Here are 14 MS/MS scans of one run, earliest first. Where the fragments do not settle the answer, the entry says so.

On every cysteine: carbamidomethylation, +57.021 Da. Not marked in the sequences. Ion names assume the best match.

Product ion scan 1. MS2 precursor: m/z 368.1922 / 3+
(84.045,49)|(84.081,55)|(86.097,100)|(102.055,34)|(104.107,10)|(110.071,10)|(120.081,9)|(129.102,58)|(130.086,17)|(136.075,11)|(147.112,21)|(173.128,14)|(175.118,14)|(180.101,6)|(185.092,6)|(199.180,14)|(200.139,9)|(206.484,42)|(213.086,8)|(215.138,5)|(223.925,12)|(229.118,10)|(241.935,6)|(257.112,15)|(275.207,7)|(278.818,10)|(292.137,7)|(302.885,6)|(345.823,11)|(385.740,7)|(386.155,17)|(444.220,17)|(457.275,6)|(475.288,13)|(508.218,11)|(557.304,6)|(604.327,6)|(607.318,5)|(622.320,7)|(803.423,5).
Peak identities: 84.045 [immonium E-H2O], 84.081 [immonium K-NH3], 86.097 [immonium L/I], 102.055 [immonium E], 129.102 [y(1)-H2O], 130.086 [y(1)-NH3], 147.112 [y(1)], 229.118 [a(2)], 257.112 [b(2)], 275.207 [y(2)], 386.155 [b(3)], 457.275 [y(4)-H2O], 475.288 [y(4)], 604.327 [y(5)]
Plausible peptides:
1. [Delta:H(2)C(2)]-TEELEEAKK | 75%
Measured neutral mass: 1101.555 Da

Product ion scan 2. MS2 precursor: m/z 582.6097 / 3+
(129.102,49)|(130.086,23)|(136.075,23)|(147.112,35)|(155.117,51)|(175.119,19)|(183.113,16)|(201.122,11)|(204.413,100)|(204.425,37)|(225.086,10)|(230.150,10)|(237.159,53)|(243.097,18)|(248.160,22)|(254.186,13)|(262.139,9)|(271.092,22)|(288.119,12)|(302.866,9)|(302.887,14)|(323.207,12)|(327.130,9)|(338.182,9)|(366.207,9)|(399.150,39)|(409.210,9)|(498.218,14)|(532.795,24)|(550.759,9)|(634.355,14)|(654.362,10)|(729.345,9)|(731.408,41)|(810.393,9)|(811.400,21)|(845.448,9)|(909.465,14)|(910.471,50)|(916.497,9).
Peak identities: 129.102 [y(1)-H2O], 130.086 [y(1)-NH3], 147.112 [y(1)], 243.097 [a(2)], 262.139 [y(2)], 271.092 [b(2)], 323.207 [int. PPK], 366.207 [y(6)(2+)], 399.150 [b(3)], 409.210 [y(3)], 498.218 [b(4)], 634.355 [y(5)], 731.408 [y(6)], 845.448 [y(7)]
Plausible peptides:
1. [Delta:H(2)C(2)]-EDQVM[Oxidation]QQNPPKFDK | 90%
Cleavages seen: 9 of 13; Measured neutral mass: 1744.807 Da

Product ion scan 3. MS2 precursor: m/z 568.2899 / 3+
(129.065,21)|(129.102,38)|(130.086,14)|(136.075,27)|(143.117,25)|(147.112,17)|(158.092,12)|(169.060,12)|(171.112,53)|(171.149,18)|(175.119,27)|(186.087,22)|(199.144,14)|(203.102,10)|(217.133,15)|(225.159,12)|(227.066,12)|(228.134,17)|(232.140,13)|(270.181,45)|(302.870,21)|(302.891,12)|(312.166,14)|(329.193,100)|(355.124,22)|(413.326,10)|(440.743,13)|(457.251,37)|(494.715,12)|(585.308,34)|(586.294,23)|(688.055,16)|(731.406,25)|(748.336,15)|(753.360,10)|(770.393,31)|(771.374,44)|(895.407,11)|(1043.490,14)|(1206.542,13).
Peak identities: 136.075 [immonium Y], 143.117 [a(2)], 158.092 [y(1)-NH3], 171.112 [b(2)], 171.149 [int. VV-CO], 175.119 [y(1)], 186.087 [int. GQ], 199.144 [int. VV], 228.134 [int. VQ], 232.140 [y(2)], 270.181 [b(3)], 312.166 [y(3)-NH3], 329.193 [y(3)], 457.251 [y(4)], 586.294 [y(5)], 771.374 [y(7)], 1043.490 [y(10)], 1206.542 [y(11)]
Plausible peptides:
1. VAVVQYSGQGQQ[Deamidated]QPGR | 45%
2. VAVVQYSGQGQ[Deamidated]QQPGR | 40%
3. VAVVQYSGQ[Deamidated]GQQQPGR | 10%
The fragments leave the site open.
Measured neutral mass: 1701.848 Da

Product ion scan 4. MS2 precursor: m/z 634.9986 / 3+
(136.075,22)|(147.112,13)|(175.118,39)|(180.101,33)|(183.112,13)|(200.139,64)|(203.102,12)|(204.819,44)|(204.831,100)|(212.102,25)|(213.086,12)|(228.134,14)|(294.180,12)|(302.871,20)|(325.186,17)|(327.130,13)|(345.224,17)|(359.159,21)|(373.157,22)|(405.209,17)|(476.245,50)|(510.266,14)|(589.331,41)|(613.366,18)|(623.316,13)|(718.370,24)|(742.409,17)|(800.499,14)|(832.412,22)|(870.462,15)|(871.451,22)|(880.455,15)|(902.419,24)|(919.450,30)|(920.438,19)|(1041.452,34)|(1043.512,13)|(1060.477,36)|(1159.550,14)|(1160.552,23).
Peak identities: 175.118 [y(1)], 183.112 [b(2)-NH3], 200.139 [b(2)], 405.209 [y(3)], 476.245 [y(4)], 589.331 [y(5)], 613.366 [b(6)], 718.370 [y(6)], 742.409 [b(7)], 832.412 [y(7)], 871.451 [b(8)], 902.419 [y(8)-NH3], 919.450 [y(8)]
Plausible peptides:
1. KATLQAEQ[Deamidated]LSNELATER | 70%
2. KATLQAEQLSNELATER as its M+1 isotope | 25%
Deamidation and a 13C precursor both add about 1 Da.
Measured neutral mass: 1901.974 Da

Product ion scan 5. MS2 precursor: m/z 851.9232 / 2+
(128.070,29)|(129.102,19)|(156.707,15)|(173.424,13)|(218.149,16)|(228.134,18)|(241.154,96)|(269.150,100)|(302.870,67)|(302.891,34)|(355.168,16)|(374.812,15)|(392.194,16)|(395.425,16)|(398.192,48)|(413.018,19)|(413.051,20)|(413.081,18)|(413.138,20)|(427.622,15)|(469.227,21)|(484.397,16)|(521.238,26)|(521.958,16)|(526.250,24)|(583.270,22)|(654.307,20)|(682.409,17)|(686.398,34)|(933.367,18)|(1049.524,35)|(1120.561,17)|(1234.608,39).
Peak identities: 129.102 [y(1)-H2O], 228.134 [int. VQ], 241.154 [a(2)], 269.150 [b(2)], 392.194 [y(3)], 398.192 [b(3)], 469.227 [b(4)], 521.238 [y(4)], 526.250 [b(5)], 583.270 [b(6)], 654.307 [b(7)], 1049.524 [y(9)], 1120.561 [y(10)], 1234.608 [y(12)]
Plausible peptides:
1. [Delta:H(2)C(2)]-LEEAGGATSVQIEMNK | 90%
Cleavages seen: 8 of 15; Measured neutral mass: 1701.832 Da

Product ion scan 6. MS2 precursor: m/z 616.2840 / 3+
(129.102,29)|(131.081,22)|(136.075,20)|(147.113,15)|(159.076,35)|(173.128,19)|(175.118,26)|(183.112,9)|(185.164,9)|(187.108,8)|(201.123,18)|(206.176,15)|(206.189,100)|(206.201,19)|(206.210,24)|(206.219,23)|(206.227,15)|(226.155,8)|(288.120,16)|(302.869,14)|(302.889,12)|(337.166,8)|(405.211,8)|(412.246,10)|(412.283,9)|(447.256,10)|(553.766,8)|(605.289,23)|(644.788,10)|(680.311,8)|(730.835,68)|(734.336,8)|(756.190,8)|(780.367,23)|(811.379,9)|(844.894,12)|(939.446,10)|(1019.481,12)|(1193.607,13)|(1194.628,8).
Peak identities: 131.081 [a(2)], 159.076 [b(2)], 175.118 [y(1)], 288.120 [b(3)], 405.211 [y(3)], 605.289 [y(5)], 644.788 [y(12)(2+)], 680.311 [y(13)(2+)], 730.835 [y(14)(2+)], 780.367 [y(15)(2+)], 844.894 [y(16)(2+)]
Plausible peptides:
1. SAEVTAGSAAVFEAETER with a sodium ion in place of a proton (+21.982 Da); the site is not settled | 40%
Measured neutral mass: 1845.830 Da

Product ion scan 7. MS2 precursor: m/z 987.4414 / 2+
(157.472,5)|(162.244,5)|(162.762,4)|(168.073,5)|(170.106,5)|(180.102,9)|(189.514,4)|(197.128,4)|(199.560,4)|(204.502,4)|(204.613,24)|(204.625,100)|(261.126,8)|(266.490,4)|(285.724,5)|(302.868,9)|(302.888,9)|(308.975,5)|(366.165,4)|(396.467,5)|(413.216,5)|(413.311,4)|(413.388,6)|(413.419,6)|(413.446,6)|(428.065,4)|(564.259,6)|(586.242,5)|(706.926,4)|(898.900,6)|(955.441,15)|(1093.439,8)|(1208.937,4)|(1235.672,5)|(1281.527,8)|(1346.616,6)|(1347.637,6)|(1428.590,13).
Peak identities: 197.128 [b(2)-CH4SO], 261.126 [b(2)], 564.259 [y(6)], 955.441 [precursor-CH4SO(2+)], 1093.439 [y(11)], 1281.527 [y(13)], 1346.616 [b(13)-CH4SO], 1428.590 [y(14)]
Plausible peptides:
1. LM[Oxidation]ATLFSTYASADTGDSGK and a sodium ion in place of a proton (+21.982 Da), position not fixed by the fragments | 40%
Measured neutral mass: 1972.868 Da

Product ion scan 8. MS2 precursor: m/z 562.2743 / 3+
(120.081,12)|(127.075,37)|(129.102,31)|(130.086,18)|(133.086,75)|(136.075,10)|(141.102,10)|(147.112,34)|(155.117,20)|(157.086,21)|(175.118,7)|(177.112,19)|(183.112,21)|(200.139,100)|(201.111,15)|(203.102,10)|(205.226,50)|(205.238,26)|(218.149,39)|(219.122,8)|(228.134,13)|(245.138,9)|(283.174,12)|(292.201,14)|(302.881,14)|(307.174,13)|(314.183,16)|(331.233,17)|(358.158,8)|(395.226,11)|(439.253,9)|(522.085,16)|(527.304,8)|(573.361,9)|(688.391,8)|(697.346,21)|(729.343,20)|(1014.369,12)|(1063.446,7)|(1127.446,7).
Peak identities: 129.102 [y(1)-H2O], 130.086 [y(1)-NH3], 147.112 [y(1)], 200.139 [a(2)], 218.149 [y(2)], 228.134 [b(2)], 331.233 [y(3)], 573.361 [y(5)], 697.346 [y(13)-CH4SO(2+)], 729.343 [y(13)(2+)]
Plausible peptides:
1. NLTEEM[Oxidation]AGLDEIIAK plus a sodium ion in place of a proton (+21.982 Da), site not determined | 40%
Measured neutral mass: 1683.801 Da

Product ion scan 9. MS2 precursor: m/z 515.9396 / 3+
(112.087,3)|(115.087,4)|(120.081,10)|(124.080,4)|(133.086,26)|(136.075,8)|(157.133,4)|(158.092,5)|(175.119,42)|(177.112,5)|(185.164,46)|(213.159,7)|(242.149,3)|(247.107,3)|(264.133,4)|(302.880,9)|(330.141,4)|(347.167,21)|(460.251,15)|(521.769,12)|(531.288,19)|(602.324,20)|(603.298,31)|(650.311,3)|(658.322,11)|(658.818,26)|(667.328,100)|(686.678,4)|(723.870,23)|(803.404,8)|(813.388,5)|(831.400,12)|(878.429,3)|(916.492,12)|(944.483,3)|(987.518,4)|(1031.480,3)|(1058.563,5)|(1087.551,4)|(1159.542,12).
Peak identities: none made
Plausible peptides: no reliable match
Measured neutral mass: 1544.797 Da

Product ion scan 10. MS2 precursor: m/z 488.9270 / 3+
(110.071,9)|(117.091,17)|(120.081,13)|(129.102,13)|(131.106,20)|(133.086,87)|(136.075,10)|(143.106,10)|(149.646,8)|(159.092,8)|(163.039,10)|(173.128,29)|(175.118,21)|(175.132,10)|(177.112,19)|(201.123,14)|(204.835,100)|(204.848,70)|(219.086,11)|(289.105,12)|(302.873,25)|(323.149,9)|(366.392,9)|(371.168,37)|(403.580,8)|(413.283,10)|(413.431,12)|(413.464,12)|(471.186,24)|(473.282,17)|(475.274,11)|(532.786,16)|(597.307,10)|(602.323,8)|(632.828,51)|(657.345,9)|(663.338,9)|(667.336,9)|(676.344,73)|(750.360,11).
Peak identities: 173.128 [a(2)], 175.118 [y(1)], 201.123 [b(2)], 473.282 [y(5)], 532.786 [y(10)(2+)], 597.307 [y(11)(2+)], 602.323 [y(6)], 632.828 [y(12)(2+)], 667.336 [y(13)-H2O(2+)], 676.344 [y(13)(2+)], 750.360 [b(7)]
Plausible peptides:
1. LSAEDLVLEGAGLR, carrying a sodium ion in place of a proton (+21.982 Da) at an undetermined site | 90%
Measured neutral mass: 1463.759 Da

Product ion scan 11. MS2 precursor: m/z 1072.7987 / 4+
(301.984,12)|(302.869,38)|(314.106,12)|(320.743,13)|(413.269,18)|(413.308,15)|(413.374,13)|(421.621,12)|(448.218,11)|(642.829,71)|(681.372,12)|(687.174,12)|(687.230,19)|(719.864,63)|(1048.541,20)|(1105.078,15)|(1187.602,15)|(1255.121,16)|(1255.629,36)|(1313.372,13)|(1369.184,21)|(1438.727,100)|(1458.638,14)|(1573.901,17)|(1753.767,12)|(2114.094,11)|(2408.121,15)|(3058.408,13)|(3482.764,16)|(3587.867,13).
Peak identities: 642.829 [y(12)(2+)], 681.372 [b(12)(2+)], 719.864 [y(14)(2+)], 1048.541 [b(18)(2+)], 1105.078 [b(19)(2+)], 1187.602 [y(11)], 1255.629 [b(22)(2+)], 1369.184 [b(24)(2+)], 1438.727 [y(14)], 1573.901 [b(14)]
Plausible peptides:
1. LQAIHLEGEKEIVIYQ[Deamidated]DDLEGDVQIPGPPTNVQASEVSR | 50%
Measured neutral mass: 4287.166 Da

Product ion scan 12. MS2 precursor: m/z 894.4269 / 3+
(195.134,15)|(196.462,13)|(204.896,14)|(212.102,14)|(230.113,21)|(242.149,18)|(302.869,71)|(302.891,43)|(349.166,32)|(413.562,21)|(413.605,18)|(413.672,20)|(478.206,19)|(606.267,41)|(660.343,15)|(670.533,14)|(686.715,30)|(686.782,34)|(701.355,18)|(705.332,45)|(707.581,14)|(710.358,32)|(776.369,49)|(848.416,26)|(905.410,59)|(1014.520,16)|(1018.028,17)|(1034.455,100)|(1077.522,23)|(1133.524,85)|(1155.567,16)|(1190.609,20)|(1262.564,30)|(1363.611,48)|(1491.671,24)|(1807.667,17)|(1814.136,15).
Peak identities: 212.102 [int. TQ-H2O], 230.113 [int. TQ], 242.149 [int. QL], 349.166 [y(2)], 478.206 [y(3)], 606.267 [y(4)], 701.355 [b(12)-H2O(2+)], 705.332 [y(5)], 710.358 [b(12)(2+)], 776.369 [y(6)], 848.416 [b(7)], 905.410 [y(7)], 1034.455 [y(8)], 1077.522 [b(9)], 1133.524 [y(9)], 1190.609 [b(10)], 1262.564 [y(10)], 1363.611 [y(11)], 1491.671 [y(12)]
Plausible peptides:
1. KKM[Oxidation]ESDLTQLQTEVEEAVQECR[Methyl] | 60%
2. KKM[Oxidation]ESDLTQLQTEVEEAVQE[Methyl]CR | 30%
The fragments leave the site open.
Measured neutral mass: 2680.259 Da

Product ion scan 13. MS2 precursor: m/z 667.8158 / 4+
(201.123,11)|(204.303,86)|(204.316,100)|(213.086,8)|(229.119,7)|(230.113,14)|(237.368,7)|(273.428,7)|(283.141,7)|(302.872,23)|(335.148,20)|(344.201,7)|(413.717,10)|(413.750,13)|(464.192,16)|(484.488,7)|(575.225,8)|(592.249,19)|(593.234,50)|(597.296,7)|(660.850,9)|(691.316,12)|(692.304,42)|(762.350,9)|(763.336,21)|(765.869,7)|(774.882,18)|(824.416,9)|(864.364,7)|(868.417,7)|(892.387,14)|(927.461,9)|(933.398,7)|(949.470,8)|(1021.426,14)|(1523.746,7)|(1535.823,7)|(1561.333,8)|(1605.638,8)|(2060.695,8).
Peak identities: 335.148 [y(2)], 464.192 [y(3)], 575.225 [y(4)-H2O], 593.234 [y(4)], 692.304 [y(5)], 763.336 [y(6)], 765.869 [b(13)-H2O(2+)], 774.882 [b(13)(2+)], 824.416 [b(14)(2+)], 892.387 [y(7)], 949.470 [b(8)], 1021.426 [y(8)]
Plausible peptides:
1. KKM[Oxidation]ESDLTQLQTEVEEAVQ[Deamidated]ECR | 85%
Cleavages seen: 9 of 21; Measured neutral mass: 2667.234 Da

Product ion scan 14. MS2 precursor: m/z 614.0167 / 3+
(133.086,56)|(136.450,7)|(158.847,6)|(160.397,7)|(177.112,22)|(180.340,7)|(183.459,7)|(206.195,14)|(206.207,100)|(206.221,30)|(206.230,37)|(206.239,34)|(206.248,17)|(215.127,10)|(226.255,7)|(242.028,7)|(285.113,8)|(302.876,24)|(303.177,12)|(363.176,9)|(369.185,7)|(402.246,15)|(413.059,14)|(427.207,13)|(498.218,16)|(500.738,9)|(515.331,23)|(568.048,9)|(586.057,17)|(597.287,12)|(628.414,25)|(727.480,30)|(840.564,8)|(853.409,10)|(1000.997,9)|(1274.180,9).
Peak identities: 303.177 [y(3)], 402.246 [y(4)], 498.218 [b(4)], 515.331 [y(5)], 597.287 [b(5)], 628.414 [y(6)], 727.480 [y(7)], 840.564 [y(8)], 853.409 [b(7)]
Plausible peptides:
1. [Delta:H(2)C(2)]-IEDNVQQFLVLLVAGR | 85%
Cleavages seen: 9 of 15; Measured neutral mass: 1839.028 Da

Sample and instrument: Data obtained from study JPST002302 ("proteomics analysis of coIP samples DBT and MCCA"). Taxon: Mus musculus. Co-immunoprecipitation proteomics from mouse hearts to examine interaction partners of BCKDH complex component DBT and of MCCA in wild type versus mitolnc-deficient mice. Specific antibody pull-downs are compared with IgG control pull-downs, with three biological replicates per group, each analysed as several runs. Conditions of this sample: treatment: IgG control pull-down. Enzyme used for proteolysis: trypsin. MS/MS on Q Exactive, fragmentation by HCD.